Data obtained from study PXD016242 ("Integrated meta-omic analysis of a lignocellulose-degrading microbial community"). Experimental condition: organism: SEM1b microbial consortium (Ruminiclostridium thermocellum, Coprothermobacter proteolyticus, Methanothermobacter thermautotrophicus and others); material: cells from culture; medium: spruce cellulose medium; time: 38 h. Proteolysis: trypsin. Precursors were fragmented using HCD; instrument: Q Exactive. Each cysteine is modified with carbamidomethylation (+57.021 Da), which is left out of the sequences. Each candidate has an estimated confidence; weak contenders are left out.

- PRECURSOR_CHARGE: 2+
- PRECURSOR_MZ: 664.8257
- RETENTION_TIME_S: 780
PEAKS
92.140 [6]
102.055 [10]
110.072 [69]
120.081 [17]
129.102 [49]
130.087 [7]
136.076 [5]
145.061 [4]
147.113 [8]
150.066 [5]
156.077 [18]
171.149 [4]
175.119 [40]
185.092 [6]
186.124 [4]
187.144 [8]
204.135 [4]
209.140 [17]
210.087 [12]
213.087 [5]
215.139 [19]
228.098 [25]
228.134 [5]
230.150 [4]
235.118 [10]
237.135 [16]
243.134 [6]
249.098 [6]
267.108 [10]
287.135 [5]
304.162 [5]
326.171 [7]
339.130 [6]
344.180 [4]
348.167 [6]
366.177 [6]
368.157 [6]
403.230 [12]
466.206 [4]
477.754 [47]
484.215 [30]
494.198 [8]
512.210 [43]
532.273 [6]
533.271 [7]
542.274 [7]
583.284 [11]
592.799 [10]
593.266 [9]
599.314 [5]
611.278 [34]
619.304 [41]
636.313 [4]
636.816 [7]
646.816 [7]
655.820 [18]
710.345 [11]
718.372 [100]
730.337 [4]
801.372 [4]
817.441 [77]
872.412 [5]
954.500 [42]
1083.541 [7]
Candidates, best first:
- GSTEHVVSEVER: confident, 99%
Theoretical neutral mass: 1327.6368 Da
Mass error: +0.0 ppm
Explained intensity: 74%
Backbone bonds with an ion: 11 of 11
Protein match: Thermosome subunit beta (thsB, O26885)
Position in protein: 371-382
Order not shown by the fragments: none
Ions assigned:
* 175.119 = y1
* 304.162 = y2
* 403.230 = y3
* 532.273 = y4
* 619.304 = y5
* 718.372 = y6
* 817.441 = y7
* 954.500 = y8
* 477.754 = y8^2+
* 1083.541 = y9
* 542.274 = y9^2+
* 592.799 = y10^2+
* 636.313 = y11^2+
* 145.061 = b2
* 512.210 = b5
* 611.278 = b6
* 710.345 = b7
* 287.135 = y2-NH3
* 533.271 = y9-H2O^2+
* 228.098 = b3-H2O
* 494.198 = b5-H2O
* 593.266 = b6-H2O
* 484.215 = a5
* 583.284 = a6
* 655.820 = precursor-H2O^2+
* 209.140 = internal HV-CO
* 237.135 = internal HV
* 249.098 = internal EH-H2O
* 267.108 = internal EH
* 348.167 = internal EHV-H2O
* 366.177 = internal EHV
* 368.157 = internal TEH
* 102.055 = imm. E
* 110.072 = imm. H